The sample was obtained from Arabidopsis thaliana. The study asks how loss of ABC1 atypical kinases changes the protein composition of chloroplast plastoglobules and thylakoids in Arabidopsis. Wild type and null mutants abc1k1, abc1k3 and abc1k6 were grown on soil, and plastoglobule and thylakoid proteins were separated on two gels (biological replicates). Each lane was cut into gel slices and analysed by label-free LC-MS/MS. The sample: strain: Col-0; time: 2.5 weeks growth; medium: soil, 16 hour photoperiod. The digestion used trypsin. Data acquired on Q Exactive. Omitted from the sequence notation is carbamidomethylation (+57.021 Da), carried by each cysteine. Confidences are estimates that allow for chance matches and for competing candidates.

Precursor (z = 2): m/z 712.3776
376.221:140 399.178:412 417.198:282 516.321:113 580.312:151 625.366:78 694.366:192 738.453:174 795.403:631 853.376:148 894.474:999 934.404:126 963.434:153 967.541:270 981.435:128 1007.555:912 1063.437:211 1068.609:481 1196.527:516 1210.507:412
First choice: DSTLIVTNGFTQK, fairly confident, 90%
Modified residues: none
Precursor mass error: +3.6 ppm
Backbone bonds with an ion: 5 of 12
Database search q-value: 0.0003
Precursor neutral mass: 1422.741 Da
Order not shown by the fragments: D1-L4, T7-N8, G9-F10, T11-K13
Assignments:
376.221 → y3
417.198 → b4
580.312 → y5
795.403 → y7
894.474 → y8
1007.555 → y9